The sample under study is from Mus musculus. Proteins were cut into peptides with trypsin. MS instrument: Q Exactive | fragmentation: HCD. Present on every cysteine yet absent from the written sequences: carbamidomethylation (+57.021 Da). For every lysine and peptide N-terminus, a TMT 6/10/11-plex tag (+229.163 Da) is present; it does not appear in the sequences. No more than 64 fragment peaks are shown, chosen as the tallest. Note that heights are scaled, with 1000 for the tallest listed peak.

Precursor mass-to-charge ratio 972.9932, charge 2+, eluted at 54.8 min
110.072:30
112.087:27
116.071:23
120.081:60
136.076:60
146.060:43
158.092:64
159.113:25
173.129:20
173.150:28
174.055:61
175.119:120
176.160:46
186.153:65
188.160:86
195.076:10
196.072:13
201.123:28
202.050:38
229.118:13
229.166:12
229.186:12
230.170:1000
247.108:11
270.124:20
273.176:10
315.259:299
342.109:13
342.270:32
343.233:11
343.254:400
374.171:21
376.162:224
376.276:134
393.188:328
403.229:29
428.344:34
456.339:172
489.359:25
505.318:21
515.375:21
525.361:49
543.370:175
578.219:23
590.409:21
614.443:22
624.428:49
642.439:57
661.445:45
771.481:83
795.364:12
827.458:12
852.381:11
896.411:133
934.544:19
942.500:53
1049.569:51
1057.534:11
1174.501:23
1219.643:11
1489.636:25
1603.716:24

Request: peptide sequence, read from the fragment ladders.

The 2+ precursor ion, m/z 972.9932, has neutral mass 1943.972 Da.

Starting from water plus a proton (19.018), the y series reads from the C-terminus:
y1 175.119: +156.101 = R
y ion 393.188: +218.069 = possibly A + M(+15.99), or M + S
y ion 795.364: +402.176 = an unassigned stretch
y ion 896.411: +101.047 = T
y ion 1174.501: +278.090 = possibly D + Y, or F + M, or M + M(+15.99)
y ion 1489.636: +315.135 = possibly E + W
From the last y ion to the intact peptide (MH+): 455.34 = a gap consistent with L/I + L/I, after taking off the terminal +229.16

b series | from N-terminus | start H+ (1.007):
b1 343.254: +342.247 = L/I with the terminal +229.16
b2 456.339: +113.085 = L/I
b3 543.370: +87.031 = S
b4 642.439: +99.069 = V
b5 771.481: +129.042 = E
b6 934.544: +163.063 = Y
b7 1049.569: +115.025 = D

These singly charged ions give only part of the sequence: LLSVEYDT<402.176><218.069>R. L is written for L/I.

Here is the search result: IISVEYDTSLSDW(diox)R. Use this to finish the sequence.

- SLSD: calculated 402.175, observed 402.176
- W(diox): calculated 218.069, observed 218.069
The peptide's calculated mass is 1943.968 Da.

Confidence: 90%
Peaks accounted for:
175.119 y1+
393.188 y2+
795.364 y6+
896.411 y7+
1174.501 y9+
1489.636 y12+
343.254 b1+
456.339 b2+
543.370 b3+
642.439 b4+
771.481 b5+
934.544 b6+
1049.569 b7+
158.092 y1-NH3+
376.162 y2-NH3+
578.219 y4-NH3+
525.361 b3-H2O+
624.428 b4-H2O+
1219.643 b9-H2O+
315.259 a1+
428.344 a2+
515.375 a3+
614.443 a4+
173.129 internal IS-CO
201.123 internal IS
229.118 internal VE
112.087 imm. R-NH3
136.076 imm. Y
230.170 tag ion